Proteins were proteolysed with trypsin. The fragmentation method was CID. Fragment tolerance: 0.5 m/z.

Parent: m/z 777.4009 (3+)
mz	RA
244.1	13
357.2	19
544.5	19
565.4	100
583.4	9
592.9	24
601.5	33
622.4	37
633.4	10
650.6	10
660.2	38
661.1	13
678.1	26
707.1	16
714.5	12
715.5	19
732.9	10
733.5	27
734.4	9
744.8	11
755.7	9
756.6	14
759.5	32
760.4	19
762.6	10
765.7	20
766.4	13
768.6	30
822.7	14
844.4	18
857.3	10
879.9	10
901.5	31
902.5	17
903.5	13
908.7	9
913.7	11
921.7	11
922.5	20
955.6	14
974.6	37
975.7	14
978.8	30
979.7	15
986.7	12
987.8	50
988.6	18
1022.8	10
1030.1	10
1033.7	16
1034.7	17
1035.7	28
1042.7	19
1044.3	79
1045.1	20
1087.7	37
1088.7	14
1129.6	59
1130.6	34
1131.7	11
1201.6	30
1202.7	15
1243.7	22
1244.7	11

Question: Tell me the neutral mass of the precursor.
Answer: 2329.181 Da, i.e. (m/z − 1.00728) × 3.

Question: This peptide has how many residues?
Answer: 21 residues long.

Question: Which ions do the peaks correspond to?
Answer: 357.2 is y3 or b3-H2O | 544.5 is b10 2+ | 565.4 is y10 2+ | 583.4 is y5-H2O | 601.5 is y5 | 622.4 is y11 2+ | 714.5 is y13 2+ | 715.5 is y6 | 733.5 is b6 | 734.4 is b6 iso1 | 844.4 is y7 | 901.5 is y8 | 902.5 is y8 iso1 | 974.6 is b9 | 975.7 is b9 iso1 | 978.8 is y18 2+ | 987.8 is b18 2+ | 1033.7 is y19-H2O 2+ | 1042.7 is y19 2+ | 1044.3 is b19 2+ | 1087.7 is b10 | 1088.7 is b10 iso1 | 1129.6 is y10 | 1130.6 is y10 iso1 | 1201.6 is b11 | 1202.7 is b11 iso1 | 1243.7 is y11 | 1244.7 is y11 iso1

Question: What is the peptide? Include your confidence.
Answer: FVQDKDGLAINPMGENIMLPK (confident)

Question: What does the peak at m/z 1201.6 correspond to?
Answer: The peak at m/z 1201.6 comes from b11, that is, the first 11 residues (FVQDKDGLAIN), charge 1+.

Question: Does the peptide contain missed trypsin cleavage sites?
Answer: 1 found, after K5.